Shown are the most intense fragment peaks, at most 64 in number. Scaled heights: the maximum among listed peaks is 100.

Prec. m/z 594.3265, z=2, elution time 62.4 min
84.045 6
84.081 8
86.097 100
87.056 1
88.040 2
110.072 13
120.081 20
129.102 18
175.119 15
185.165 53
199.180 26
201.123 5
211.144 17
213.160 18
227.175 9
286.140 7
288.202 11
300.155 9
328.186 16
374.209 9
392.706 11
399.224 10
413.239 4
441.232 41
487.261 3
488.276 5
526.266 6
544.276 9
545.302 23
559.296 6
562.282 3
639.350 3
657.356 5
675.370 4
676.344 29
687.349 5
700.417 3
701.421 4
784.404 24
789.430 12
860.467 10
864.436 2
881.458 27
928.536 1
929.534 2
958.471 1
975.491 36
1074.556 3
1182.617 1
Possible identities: {"LVDALMGAEIR": 0.99}
Calculated monoisotopic mass: 1186.6380 Da | Matched intensity: 55% | From protein: Protein deacetylase HDAC6 (Hdac6, Q9Z2V5) | Protein's organism: Mus musculus | Precursor neutral mass: 1186.638 Da
Ion assignments:
Imm-E-H2O	84.05
Imm-L/I	86.10
Imm-D	88.04
y1	175.12
a2	185.17
b2	213.16
internal VDA	286.14
y2	288.20
internal DAL	300.16
b3	328.19
b4	399.22
y5	545.30
y6	676.34
y7	789.43
y8	860.47
y9-NH3	958.47
y9	975.49
y10	1074.56

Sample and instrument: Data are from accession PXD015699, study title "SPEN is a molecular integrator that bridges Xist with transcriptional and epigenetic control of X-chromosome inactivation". The sample comes from Mus musculus. Nuclear extracts from 50 million cells, sonication and Benzonase digestion, overnight GFP-trap magnetic agarose immunoprecipitation, five washes. Experimental condition: material: nuclear extract; extract: GFP-trap immunoprecipitate. The sample was digested using trypsin. Data were collected with HCD fragmentation on Q Exactive HF-X.